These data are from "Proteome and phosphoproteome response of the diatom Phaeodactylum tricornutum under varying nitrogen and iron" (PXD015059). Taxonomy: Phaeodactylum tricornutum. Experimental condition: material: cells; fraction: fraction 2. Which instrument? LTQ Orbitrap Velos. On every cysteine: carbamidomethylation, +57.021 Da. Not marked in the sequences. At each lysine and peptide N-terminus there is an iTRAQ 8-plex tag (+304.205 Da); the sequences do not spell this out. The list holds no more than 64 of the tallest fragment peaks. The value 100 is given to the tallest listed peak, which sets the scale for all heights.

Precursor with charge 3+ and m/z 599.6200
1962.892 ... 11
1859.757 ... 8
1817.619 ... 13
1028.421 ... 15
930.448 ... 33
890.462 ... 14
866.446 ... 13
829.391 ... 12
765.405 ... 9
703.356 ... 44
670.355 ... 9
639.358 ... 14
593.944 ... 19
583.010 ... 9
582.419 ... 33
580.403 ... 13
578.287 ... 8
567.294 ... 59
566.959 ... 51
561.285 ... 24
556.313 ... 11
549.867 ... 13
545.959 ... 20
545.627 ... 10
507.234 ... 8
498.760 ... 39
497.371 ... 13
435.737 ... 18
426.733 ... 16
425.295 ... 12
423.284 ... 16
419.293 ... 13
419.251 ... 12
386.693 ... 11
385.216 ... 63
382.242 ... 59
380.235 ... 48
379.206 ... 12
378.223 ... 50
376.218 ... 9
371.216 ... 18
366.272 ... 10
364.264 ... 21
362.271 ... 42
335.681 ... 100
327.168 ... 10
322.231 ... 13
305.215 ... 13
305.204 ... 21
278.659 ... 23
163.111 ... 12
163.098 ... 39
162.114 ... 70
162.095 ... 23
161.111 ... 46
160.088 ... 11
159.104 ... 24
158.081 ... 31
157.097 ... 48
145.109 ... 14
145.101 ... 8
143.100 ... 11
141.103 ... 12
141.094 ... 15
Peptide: NHNVTGS(ph)PVAM(ox)NR
How sure: confident, 99%
Modifications: phosphorylation on S7 and oxidation on M11; Molecular formula: C63[13C]7H118N24[15N]O26PS; Monoisotopic mass: 1795.8343 Da; Mass error: +2.1 ppm; Share of listed intensity explained: 39%; Bond coverage: 7 of 12
Fragment matches:
- 335.68: b3++
- 385.22: b4++
- 567.29: precursor-H3PO4+++ iso1
- 566.96: precursor-H3PO4+++
- 703.36: y6
- 498.76: b7-H3PO4++
- 930.45: y9-H3PO4
- 278.66: b2++
- 593.94: precursor-NH3+++
- 435.74: b5++
- 426.73: b5-H2O++
- 1028.42: y9
- 639.36: y6-CH4SO
- 305.22: tag ion
- 829.39: y8-H3PO4
- 419.25: b1
- 386.69: y7-H3PO4++
- 556.31: b2
- 327.17: b3-NH3++
- 670.36: b3
- 578.29: precursor-CH4SO+++
- 507.23: y4